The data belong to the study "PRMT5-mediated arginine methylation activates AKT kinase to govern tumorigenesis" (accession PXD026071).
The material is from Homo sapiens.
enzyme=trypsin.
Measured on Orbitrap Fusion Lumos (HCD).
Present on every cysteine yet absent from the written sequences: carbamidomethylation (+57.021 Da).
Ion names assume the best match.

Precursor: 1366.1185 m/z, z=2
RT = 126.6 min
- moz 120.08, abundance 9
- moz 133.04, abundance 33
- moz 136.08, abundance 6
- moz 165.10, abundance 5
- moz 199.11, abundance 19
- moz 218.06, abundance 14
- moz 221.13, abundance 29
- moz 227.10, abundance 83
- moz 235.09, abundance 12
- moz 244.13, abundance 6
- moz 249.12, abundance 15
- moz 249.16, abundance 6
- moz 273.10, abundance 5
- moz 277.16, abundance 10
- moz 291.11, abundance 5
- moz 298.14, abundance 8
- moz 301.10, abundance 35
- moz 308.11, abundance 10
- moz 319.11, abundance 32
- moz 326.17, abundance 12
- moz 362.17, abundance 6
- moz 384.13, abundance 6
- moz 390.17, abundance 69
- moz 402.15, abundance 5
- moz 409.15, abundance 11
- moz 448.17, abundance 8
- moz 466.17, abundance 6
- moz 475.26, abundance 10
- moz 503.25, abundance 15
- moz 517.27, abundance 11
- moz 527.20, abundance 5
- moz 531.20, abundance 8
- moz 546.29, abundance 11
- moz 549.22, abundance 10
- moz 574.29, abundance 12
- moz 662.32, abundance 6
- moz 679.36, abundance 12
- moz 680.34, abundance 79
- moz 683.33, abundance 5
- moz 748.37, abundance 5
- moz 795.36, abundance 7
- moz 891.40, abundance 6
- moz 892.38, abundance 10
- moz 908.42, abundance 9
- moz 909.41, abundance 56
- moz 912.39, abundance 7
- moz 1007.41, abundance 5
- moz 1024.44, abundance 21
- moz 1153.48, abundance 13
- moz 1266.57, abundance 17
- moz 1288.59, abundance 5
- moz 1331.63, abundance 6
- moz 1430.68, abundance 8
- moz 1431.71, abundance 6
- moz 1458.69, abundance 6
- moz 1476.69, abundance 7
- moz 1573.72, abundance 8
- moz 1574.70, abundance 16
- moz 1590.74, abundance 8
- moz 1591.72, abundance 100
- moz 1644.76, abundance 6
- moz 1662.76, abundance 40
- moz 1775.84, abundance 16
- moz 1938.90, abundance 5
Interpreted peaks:
mz,ion
120.08,immonium F
133.04,immonium C(cam)
136.08,immonium Y
199.11,internal-TP
218.06,internal-CG
221.13,a2+
227.10,internal-PE
249.12,b2+
249.16,internal-YL-CO
277.16,internal-YL
298.14,internal-APE
301.10,internal-CGT-H2O
308.11,internal-FC
319.11,internal-CGT
326.17,internal-PEV
390.17,internal-PEY
409.15,b3+
448.17,b4-H2O+
466.17,b4+
503.25,internal-PEYL
517.27,y5+
549.22,b5-H2O+
574.29,internal-PEYLA
662.32,y6-H2O+
680.34,y6+
683.33,internal-PEVLED
795.36,y7+
891.40,y8-H2O+
892.38,y8-NH3+
909.41,y8+
1007.41,y9-NH3+
1024.44,y9+
1153.48,y10+
1266.57,y11+
1573.72,y14-H2O+
1574.70,y14-NH3+
1591.72,y14+
1644.76,y15-H2O+
1662.76,y15+
1775.84,y16+
1938.90,y17+
Peptide matches:
1. TFCGTPEYLAPEVLEDNDYGRAVD - 99%
Modified residues: only the fixed ones
Calculated monoisotopic mass: 2730.2119 Da
Precursor error: +3.9 ppm
Share of listed intensity explained: 84%
Bonds covered: 14 of 23
Neutral mass: 2730.222 Da
Cleavage: one end was not made by the enzyme
Residues whose order the peaks leave open: T1-F2, T5-E7, P11-V13, G20-D24